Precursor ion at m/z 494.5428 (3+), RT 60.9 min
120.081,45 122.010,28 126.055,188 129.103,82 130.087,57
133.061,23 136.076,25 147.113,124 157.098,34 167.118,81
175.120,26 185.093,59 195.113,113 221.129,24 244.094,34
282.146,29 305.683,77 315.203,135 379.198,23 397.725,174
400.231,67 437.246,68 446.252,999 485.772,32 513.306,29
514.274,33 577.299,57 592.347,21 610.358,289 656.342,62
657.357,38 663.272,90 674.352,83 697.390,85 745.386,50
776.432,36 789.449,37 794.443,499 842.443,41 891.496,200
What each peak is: 663.272 [y5], 400.231 [y3], 120.081 [immonium F], 514.274 [y4], 175.120 [y1]
Candidate peptides:
  FENEEAVC(mmts)NPQR, probability 0.90
Modifications: methylthio (MMTS) blocking on C8; Calculated monoisotopic mass: 1480.6075 Da; Error: -0.6 ppm; Intensity explained: 6%; Bond coverage: 4 of 11

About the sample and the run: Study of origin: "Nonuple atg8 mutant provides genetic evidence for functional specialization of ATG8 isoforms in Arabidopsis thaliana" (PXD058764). The sample was sourced from Arabidopsis thaliana. Experimental condition: strain: Col-0; material: seedlings, 7-day-old; extract: streptavidin pull-down of biotinylated proteins, on-bead trypsin digest. The enzyme used for digestion was trypsin. Acquisition: HCD on Orbitrap Exploris 480.